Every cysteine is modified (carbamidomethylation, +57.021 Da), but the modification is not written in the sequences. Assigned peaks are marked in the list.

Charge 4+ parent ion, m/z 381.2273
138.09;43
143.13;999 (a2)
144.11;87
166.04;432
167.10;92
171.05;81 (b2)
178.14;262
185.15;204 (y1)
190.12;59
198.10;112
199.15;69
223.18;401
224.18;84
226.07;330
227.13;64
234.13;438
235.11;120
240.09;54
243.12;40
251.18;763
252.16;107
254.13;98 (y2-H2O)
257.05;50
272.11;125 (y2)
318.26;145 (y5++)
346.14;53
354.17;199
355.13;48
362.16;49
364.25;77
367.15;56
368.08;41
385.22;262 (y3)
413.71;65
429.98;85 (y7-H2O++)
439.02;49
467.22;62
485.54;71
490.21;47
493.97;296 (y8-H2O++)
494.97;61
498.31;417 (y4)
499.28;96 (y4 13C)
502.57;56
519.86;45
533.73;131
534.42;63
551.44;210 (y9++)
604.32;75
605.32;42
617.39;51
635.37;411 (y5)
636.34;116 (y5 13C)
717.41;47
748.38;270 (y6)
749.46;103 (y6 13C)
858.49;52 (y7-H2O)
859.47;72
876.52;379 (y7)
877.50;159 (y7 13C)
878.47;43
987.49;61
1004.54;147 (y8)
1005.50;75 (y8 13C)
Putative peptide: GLLHPQQLHLLSR(+10)
How sure: almost certain
Lower-ranked matches: nothing close
Calculated monoisotopic mass: 1520.8815 Da | Mass error: -0.9 ppm | Share of listed intensity explained: 48% | From protein: Zinc finger CCCH domain-containing protein 14 (ZC3H14, Q6PJT7) | Species: Homo sapiens

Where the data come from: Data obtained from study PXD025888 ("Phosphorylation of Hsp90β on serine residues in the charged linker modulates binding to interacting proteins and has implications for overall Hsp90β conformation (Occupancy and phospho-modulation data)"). Source species: Homo sapiens. The spectra were recorded on Orbitrap Fusion. Fragments were measured at unit resolution, so match them within 0.5 m/z.